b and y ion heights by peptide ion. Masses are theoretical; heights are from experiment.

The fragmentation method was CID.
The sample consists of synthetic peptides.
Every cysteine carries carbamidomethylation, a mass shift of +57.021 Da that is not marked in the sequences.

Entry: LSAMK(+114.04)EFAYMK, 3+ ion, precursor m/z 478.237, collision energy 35
147.113   4 [y1]
201.123   13 [b2]
256.630   2 [y4++]
272.160   5 [b3]
278.153   6 [y2]
323.173   5 [b5++]
330.165   15 [y5++]
387.694   10 [b6++]
394.686   3 [y6++]
403.201   11 [b4]
441.217   38 [y3]
461.229   24 [b7++]
496.747   4 [b8++]
512.254   45 [y4]
515.755   25 [y7++]
578.279   6 [b9++]
581.275   16 [y8++]
616.794   100 [y9++]
643.799   7 [b10++]
645.339   7 [b5]
659.322   42 [y5]
660.310   91 [y10++]
774.381   8 [b6]
788.365   10 [y6]

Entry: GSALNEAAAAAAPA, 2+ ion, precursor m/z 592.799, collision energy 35
187.108   24 [y2]
258.145   6 [y3]
443.225   3 [b5]
542.293   13 [y7]
572.267   7 [b6]
613.330   8 [y8]
643.305   9 [b7]
742.373   5 [y9]
927.453   14 [b11]
998.490   100 [b12]

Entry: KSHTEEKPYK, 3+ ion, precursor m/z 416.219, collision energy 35
292.145   12 [b5++]
332.687   27 [y5++]
353.193   12 [b3]
356.667   6 [b6++]
397.208   15 [y6++]
407.229   100 [y3]
447.732   9 [y7++]
454.241   6 [b4]
516.261   9 [y8++]
550.772   30 [b9++]
559.777   55 [y9++]
583.283   15 [b5]
664.366   9 [y5]
894.457   3 [y7]

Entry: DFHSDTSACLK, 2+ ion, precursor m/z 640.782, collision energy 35
260.197   2 [y2]
400.162   17 [b3]
420.228   4 [y3]
487.194   6 [b4]
491.265   4 [y4]
509.735   100 [y9++]
511.188   3 [b9++]
578.297   6 [y5]
583.269   38 [y10++]
602.221   8 [b5]
679.344   12 [y6]
703.268   2 [b6]
790.300   2 [b7]
794.371   18 [y7]
861.337   2 [b8]
881.403   60 [y8]
1018.462   4 [y9]
1021.368   4 [b9]
1134.452   4 [b10]

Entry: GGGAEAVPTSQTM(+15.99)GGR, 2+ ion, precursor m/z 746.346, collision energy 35
372.151   2 [b5]
443.188   5 [b6]
525.256   3 [y10++]
537.245   2 [y5]
542.257   33 [b7]
665.304   1 [y6]
689.325   1 [y14++]
950.436   100 [y9]
955.448   1 [b11]
1049.504   7 [y10]
1120.542   3 [y11]

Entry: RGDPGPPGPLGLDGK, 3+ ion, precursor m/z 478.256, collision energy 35
204.134   17 [y2]
213.608   3 [b4++]
214.130   3 [b2]
242.119   2 [b5++]
290.646   44 [b6++]
301.679   1 [y6++]
319.161   7 [y3]
329.157   38 [b3]
339.172   8 [b7++]
350.205   16 [y7++]
367.683   35 [b8++]
416.209   5 [b9++]
426.210   5 [b4]
427.243   18 [y9++]
432.245   3 [y4]
472.751   34 [b10++]
483.231   75 [b5]
489.267   15 [y5]
552.806   42 [y12++]
557.804   11 [b12++]
580.284   6 [b6]
602.351   59 [y6]
610.320   2 [y13++]
615.317   5 [b13++]
643.828   13 [b14++]
699.404   24 [y7]
734.358   8 [b8]
756.425   13 [y8]
853.478   100 [y9]

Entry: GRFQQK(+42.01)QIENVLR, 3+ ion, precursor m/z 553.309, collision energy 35
175.119   6 [y1]
214.130   2 [b2]
245.132   1 [b4++]
288.203   11 [y2]
309.161   1 [b5++]
315.682   2 [y5++]
361.198   1 [b3]
372.224   6 [y6++]
387.271   7 [y3]
394.214   28 [b6++]
436.253   5 [y7++]
458.243   63 [b7++]
489.257   14 [b4]
501.314   24 [y4]
514.785   100 [b8++]
521.306   21 [y8++]
579.307   17 [b9++]
585.336   8 [y9++]
617.315   11 [b5]
630.357   66 [y5]
636.328   6 [b10++]
649.365   11 [y10++]
685.862   15 [b11++]
722.899   4 [y11++]
742.404   32 [b12++]
743.441   39 [y6]
787.421   9 [b6]
800.950   1 [y12++]
871.500   15 [y7]
915.480   9 [b7]
1028.564   2 [b8]

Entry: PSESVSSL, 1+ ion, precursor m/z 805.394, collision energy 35
306.166   7 [y3]
314.135   53 [b3]
401.167   55 [b4]
405.234   14 [y4]
492.266   14 [y5]
500.235   99 [b5]
587.267   66 [b6]
621.309   34 [y6]
674.299   100 [b7]
708.341   3 [y7]

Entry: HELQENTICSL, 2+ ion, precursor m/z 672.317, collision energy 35
219.134   11 [y2]
267.109   1 [b2]
379.165   64 [y3]
380.193   10 [b3]
426.696   5 [b7++]
483.238   12 [b8++]
492.249   10 [y4]
508.251   10 [b4]
563.253   17 [b9++]
593.296   14 [y5]
606.769   52 [b10++]
637.294   14 [b5]
707.339   8 [y6]
751.337   11 [b6]
836.382   5 [y7]
852.385   14 [b7]
964.440   4 [y8]
965.469   100 [b8]
1125.499   33 [b9]
1212.531   2 [b10]

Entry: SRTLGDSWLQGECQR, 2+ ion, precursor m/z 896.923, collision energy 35
445.711   1 [y7++]
458.272   1 [b4]
463.208   10 [y3]
508.762   2 [b9++]
515.294   2 [b5]
538.751   1 [y8++]
582.267   1 [y9++]
592.251   2 [y4]
601.302   2 [b11++]
630.321   85 [b6]
639.780   1 [y10++]
649.272   13 [y5]
668.291   3 [y11++]
717.353   5 [b7]
745.838   2 [b13++]
775.357   1 [y13++]
777.331   6 [y6]
809.868   3 [b14++]
853.407   11 [y14++]
890.415   5 [y7]
903.432   2 [b8]
1016.516   6 [b9]
1076.494   7 [y8]
1144.575   11 [b10]
1163.526   100 [y9]
1201.596   3 [b11]
1278.553   3 [y10]
1330.639   9 [b12]
1335.575   7 [y11]
1448.659   3 [y12]
1549.706   6 [y13]
1618.728   4 [b14]

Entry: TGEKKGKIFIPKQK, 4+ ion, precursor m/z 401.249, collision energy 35
147.113   3 [y1]
159.076   6 [b2]
250.663   22 [y4++]
272.658   3 [b5++]
275.171   3 [y2]
288.119   5 [b3]
291.857   3 [y7+++]
307.205   3 [y5++]
330.531   2 [b9+++]
334.555   5 [y8+++]
353.562   42 [y9+++]
365.216   11 [b7++]
368.225   22 [b10+++]
380.739   14 [y6++]
396.261   2 [y10+++]
421.758   5 [b8++]
437.281   8 [y7++]
438.959   27 [y11+++]
443.275   5 [b12+++]
481.973   22 [y12+++]
485.961   22 [b13+++]
495.293   48 [b9++]
500.319   55 [y4]
501.329   100 [y8++]
529.840   9 [y9++]
544.309   8 [b5]
551.835   20 [b10++]
593.887   5 [y10++]
600.361   2 [b11++]
601.330   2 [b6]
613.403   3 [y5]
664.408   8 [b12++]
760.472   2 [y6]